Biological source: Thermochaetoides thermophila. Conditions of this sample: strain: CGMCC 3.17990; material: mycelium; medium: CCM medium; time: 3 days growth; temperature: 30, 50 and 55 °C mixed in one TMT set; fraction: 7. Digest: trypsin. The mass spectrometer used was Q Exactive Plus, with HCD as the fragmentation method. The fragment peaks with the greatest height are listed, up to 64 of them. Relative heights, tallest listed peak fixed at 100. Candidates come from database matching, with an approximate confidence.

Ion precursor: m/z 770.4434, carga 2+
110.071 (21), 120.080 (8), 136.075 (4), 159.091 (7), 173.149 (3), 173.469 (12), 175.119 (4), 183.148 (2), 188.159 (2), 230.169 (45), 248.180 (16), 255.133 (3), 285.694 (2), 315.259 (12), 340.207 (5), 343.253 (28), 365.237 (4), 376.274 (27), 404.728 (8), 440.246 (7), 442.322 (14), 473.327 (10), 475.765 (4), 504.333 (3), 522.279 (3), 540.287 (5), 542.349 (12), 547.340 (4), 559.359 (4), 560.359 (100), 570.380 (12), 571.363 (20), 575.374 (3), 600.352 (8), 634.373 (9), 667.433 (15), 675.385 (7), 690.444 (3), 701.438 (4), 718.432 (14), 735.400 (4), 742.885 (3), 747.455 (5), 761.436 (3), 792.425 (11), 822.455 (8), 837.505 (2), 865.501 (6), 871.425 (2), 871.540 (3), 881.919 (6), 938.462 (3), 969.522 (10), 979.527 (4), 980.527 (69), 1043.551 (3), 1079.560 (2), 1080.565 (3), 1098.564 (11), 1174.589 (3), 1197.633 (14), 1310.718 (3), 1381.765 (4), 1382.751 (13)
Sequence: [TMT6plex]-IVEFFDPSK[TMT6plex]
Confidence: secure
Molecular formula: C68[13C]8H116N12[15N]2O19 | Precursor error: -1.8 ppm | Intensity explained: 61% | Bond coverage: 7 of 8 | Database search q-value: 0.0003 | From protein: Ribosomal protein (CTHT_0034790, G0S6G0) | Protein positions: 145-153 | Organism: Chaetomium thermophilum
Fragment assignments:
120.080	imm F
230.169	whole tag
315.259	a(1)
343.253	b(1)
376.274	y(1)
442.322	b(2)
542.349	y(3)-H2O
560.359	y(3)
571.363	b(3)
675.385	y(4)
718.432	b(4)
761.436	parent-H2O++
822.455	y(5)
837.505	a(5)
865.501	b(5)
969.522	y(6)
980.527	b(6)
1098.564	y(7)
1197.633	y(8)